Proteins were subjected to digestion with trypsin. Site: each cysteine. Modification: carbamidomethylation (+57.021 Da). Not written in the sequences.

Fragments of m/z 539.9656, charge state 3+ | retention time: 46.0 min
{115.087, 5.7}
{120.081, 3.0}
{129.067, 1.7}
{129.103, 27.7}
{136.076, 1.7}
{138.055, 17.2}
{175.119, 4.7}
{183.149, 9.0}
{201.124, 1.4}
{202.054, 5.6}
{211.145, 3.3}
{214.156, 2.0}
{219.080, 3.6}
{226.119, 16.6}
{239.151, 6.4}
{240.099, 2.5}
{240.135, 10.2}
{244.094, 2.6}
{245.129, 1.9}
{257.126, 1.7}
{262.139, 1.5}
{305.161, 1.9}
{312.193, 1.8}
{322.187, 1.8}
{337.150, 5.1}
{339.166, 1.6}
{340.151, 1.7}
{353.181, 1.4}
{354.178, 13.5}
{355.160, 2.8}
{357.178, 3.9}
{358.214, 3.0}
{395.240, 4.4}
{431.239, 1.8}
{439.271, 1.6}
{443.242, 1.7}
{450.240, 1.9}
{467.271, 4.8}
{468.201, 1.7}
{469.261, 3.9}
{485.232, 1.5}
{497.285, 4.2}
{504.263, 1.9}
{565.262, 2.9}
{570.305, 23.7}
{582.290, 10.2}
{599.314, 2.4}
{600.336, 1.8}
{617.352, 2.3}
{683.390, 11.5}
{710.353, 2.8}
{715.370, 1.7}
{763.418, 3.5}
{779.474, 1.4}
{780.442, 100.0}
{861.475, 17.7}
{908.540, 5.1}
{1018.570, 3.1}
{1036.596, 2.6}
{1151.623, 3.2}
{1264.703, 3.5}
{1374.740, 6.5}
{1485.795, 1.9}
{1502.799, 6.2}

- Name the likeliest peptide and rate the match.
  1. PQQLDQKPITFFR (0.99)

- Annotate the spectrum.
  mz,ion
780.442,y6
570.305,y4
226.119,b2
354.178,b3
683.390,y5
582.290,b5
183.149,internal PI-CO
337.150,b3-NH3
908.540,y7
175.119,y1
469.261,y3
357.178,internal QLD
763.418,y6-NH3
1264.703,y10
211.145,internal PI
1151.623,y9
120.081,imm F
565.262,b5-NH3
710.353,b6
1036.596,y8
244.094,internal DQ
450.240,b4-NH3
305.161,y2-NH3
312.193,internal PIT
322.187,y2
257.126,internal QQ

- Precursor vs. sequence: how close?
  The expected m/z is 539.9631, making the error +4.6 ppm.

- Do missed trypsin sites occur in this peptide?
  None present.